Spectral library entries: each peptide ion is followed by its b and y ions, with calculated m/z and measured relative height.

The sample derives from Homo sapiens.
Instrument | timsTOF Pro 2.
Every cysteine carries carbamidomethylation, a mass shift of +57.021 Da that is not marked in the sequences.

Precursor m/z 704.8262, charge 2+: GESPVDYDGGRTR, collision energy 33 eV
546.31 95 y5
585.25 100 b6
661.34 42 y6
824.40 73 y7
863.34 52 b8
939.43 48 y8

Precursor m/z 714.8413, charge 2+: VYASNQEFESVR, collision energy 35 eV
263.14 53 b2
274.19 12 y2
334.18 83 b3
361.22 37 y3
421.21 22 b4
490.26 100 y4
535.25 38 b5
637.33 84 y5
663.31 32 b6
766.37 43 y6
792.35 26 b7
894.43 73 y7
939.42 5 b8
1008.47 87 y8
1068.46 27 b9
1095.51 59 y9
1155.50 41 b10
1166.54 62 y10
1254.56 6 b11
1329.61 19 y11

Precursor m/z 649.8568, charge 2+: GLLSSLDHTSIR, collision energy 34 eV
284.20 12 b3
371.23 20 b4
375.24 24 y3
476.28 25 y4
571.34 13 b6
613.34 44 y5
686.37 8 b7
728.37 28 y6
823.43 9 b8
841.45 26 y7
924.48 11 b9
928.48 20 y8
1011.51 3 b10
1015.52 100 y9
1128.60 16 y10

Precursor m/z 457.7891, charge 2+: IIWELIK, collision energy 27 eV
227.18 36 b2
260.20 26 y2
373.28 26 y3
413.25 14 b3
502.32 29 y4
542.30 34 b4
655.38 4 b5
688.40 100 y5
801.49 22 y6

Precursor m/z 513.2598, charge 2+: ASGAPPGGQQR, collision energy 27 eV
384.19 28 b5
488.26 56 y4
642.33 79 y6
739.38 100 y7
810.42 32 y8

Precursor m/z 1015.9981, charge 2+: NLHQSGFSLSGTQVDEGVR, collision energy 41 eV
365.19 100 b3
460.25 49 y4
493.25 44 b4
575.28 47 y5
580.28 35 b5
637.31 43 b6
674.35 20 y6
784.37 34 b7
802.41 8 y7
871.41 29 b8
903.45 76 y8
960.47 29 y9
984.49 43 b9
1047.51 34 y10
1071.52 9 b10
1160.59 17 y11
1247.62 94 y12
1451.71 65 y14
1538.74 43 y15

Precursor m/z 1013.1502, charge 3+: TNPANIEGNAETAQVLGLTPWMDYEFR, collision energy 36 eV
572.25 54 y8²⁺
622.77 58 y9²⁺
764.37 71 y12²⁺
860.36 62 y6
1028.50 100 y17²⁺
1121.04 94 y19²⁺
1143.49 49 y8
1149.55 78 y20²⁺
1244.54 34 y9
1414.65 12 y11

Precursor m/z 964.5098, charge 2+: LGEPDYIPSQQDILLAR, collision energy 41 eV
246.16 12 y2
300.16 22 b3
359.24 10 y3
472.32 18 y4
512.24 16 b5
585.41 5 y5
675.30 46 b6
700.44 6 y6
788.38 100 b7
828.49 15 y7
885.44 4 b8
956.55 8 y8
972.47 2 b9
1043.58 16 y9
1100.53 10 b10
1140.64 66 y10
1253.72 10 y11
1416.78 8 y12
1569.78 5 b14

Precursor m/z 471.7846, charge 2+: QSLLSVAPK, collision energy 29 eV
216.10 12 b2
244.17 66 y2
315.20 49 y3
329.18 27 b3
414.27 25 y4
501.30 100 y5
529.30 4 b5
614.39 99 y6
628.37 9 b6
699.40 9 b7
727.47 42 y7
814.50 39 y8